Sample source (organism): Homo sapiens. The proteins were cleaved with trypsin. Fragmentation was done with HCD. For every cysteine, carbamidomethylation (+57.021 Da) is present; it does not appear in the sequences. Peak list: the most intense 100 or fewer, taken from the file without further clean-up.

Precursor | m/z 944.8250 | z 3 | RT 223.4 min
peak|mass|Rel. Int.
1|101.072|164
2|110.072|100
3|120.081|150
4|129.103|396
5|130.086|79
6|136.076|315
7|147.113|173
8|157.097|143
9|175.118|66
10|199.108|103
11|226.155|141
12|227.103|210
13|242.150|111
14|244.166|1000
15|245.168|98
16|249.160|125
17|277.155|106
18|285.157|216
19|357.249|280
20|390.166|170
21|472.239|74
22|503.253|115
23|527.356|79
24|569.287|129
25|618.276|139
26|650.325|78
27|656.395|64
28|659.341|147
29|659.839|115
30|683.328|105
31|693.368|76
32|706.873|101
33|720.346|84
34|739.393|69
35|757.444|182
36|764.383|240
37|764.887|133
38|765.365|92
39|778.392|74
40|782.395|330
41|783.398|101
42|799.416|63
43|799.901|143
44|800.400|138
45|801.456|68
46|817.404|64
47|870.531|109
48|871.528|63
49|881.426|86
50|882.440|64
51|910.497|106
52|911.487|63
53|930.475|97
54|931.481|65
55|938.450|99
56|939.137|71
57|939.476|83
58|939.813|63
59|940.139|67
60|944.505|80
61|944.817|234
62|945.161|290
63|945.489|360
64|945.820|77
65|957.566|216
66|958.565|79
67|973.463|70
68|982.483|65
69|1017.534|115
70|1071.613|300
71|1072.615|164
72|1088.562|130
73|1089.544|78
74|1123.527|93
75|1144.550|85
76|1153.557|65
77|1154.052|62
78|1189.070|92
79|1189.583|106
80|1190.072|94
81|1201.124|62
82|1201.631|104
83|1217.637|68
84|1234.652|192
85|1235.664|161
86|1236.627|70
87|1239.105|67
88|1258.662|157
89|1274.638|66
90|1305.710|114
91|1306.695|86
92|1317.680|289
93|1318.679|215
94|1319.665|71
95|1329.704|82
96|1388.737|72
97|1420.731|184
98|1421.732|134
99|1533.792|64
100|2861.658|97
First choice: [+43.0058]-IQFHNVKPEYLDAYNSLTEAVLPK 99%
Modifications: carbamylation on the N-terminus
Elemental formula: C130H198N32O39
Theoretical neutral mass: 2831.4494 Da
Cleavages seen: 21 of 23
Protein match: Protein NipSnap homolog 1 (NIPSNAP1, Q9BPW8)
Order taken from the database: P8-Y10
Fragment assignments: Q immonium = 101.07, H immonium = 110.07, F immonium = 120.08, a(1) = 129.10, y(1)-NH3 = 130.09, Y immonium = 136.08, y(1) = 147.11, b(1) = 157.10, int. PE-CO = 199.11, y(2)-H2O = 226.16, int. PE = 227.10, y(2) = 244.17, y(2)+i = 245.17, int. YL-CO = 249.16, int. YL = 277.16, b(2) = 285.16, y(3) = 357.25, int. PEY = 390.17, int. PEYL = 503.25, y(5) = 527.36, b(4) = 569.29, int. PEYLD = 618.28, b(10)^2 = 650.33, y(6) = 656.40, b(5) = 683.33, b(11)^2 = 706.87, y(7) = 757.44, b(12)^2 = 764.38, b(12)^2+i = 764.89, b(6)-NH3 = 765.37, b(6) = 782.40, b(6)+i = 783.40, b(13)^2 = 799.90, b(13)^2+i = 800.40, y(8) = 870.53, y(8)+i = 871.53, b(14)^2 = 881.43, b(7) = 910.50, b(15)^2 = 938.45, prec-NH3^3 = 939.14, prec-NH3^3+i = 939.48, prec-NH3^3+2i = 939.81, prec-NH3^3+3i = 940.14, y(9) = 957.57, y(9)+i = 958.57, b(16)-NH3^2 = 973.46, y(18)-NH3^2 = 1017.53, y(10) = 1071.61, y(10)+i = 1072.62, b(19)-H2O^2 = 1144.55, b(19)^2 = 1153.56, b(19)^2+i = 1154.05, b(20)^2 = 1189.07, y(21)^2 = 1201.12, y(21)^2+i = 1201.63, y(11)-NH3 = 1217.64, y(11) = 1234.65, y(11)+i = 1235.66, y(22)^2 = 1274.64, y(12) = 1305.71, y(23)-H2O^2 = 1329.70, y(13) = 1420.73, y(13)+i = 1421.73, y(14) = 1533.79